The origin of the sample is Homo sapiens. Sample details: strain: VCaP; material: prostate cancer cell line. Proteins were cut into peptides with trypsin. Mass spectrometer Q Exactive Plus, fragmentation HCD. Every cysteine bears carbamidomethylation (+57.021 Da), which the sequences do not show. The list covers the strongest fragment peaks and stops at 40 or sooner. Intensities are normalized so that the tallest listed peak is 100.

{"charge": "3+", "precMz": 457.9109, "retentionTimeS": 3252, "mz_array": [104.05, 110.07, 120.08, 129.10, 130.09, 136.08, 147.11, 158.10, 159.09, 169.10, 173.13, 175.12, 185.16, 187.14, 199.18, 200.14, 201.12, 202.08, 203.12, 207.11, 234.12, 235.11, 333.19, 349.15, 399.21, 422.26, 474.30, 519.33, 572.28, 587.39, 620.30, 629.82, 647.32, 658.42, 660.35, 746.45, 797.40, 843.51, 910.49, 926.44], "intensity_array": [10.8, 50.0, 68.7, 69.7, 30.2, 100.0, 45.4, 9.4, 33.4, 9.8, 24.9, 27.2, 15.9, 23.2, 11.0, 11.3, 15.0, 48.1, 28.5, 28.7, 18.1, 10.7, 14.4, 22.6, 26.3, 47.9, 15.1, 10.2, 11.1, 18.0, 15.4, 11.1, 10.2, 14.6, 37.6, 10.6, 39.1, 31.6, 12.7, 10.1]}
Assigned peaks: 147.11 y1, 333.19 y2, 660.35 y5, 797.40 y6, 399.21 y6^2, 910.49 y7, 629.82 y10^2, 201.12 b2, 129.10 y1-H2O, 130.09 y1-NH3, 572.28 y4-NH3, 173.13 a2, 202.08 int SN, 349.15 int SNF, 110.07 imm. H, 120.08 imm. F, 159.09 imm. W
Proposed peptides:
* LSNFLHAQQWK: 99%
Chemical formula: C64H94N18O16
Share of listed intensity explained: 53%
Bonds covered: 7 of 10
From protein: Eukaryotic elongation factor 2 kinase (EEF2K, O00418)
Location: 152-162
Species: Homo sapiens
Precursor neutral mass: 1370.711 Da
Order taken from the database: N3-F4, A7-Q9